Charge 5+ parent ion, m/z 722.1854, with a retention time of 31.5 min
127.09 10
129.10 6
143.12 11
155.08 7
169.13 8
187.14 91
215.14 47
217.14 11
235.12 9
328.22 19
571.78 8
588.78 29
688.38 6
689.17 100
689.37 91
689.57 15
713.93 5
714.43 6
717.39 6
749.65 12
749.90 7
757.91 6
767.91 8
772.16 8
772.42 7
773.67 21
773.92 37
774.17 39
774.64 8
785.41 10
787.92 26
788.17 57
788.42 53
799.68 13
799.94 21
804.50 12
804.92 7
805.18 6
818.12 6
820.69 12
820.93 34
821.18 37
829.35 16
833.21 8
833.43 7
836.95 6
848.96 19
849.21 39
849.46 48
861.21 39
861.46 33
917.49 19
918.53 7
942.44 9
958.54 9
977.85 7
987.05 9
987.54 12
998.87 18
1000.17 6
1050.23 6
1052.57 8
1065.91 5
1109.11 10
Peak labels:
a2	187.14
b2	215.14
b3	328.22
y10²⁺	588.78
b16-H2O²⁺	717.39
y7	829.35
y8	942.44
First choice: TILMGPPGAGKGTQAAVLVDRFHIPHISTGDM(ox)FR, 60%; or another sequence or form, 40%

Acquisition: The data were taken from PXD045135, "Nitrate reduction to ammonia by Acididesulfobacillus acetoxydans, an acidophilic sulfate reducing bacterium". The sample was prepared from Acididesulfobacillus acetoxydans. Recorded for this sample: strain: DSM 29876; material: cells; medium: anoxic basal medium with glycerol and yeast extract; time: mid-exponential phase; treatment: sulfate as electron acceptor (20 mM sulfate). Proteins were digested with trypsin. Peptides were fragmented with HCD and the spectra were recorded on Orbitrap Exploris 480.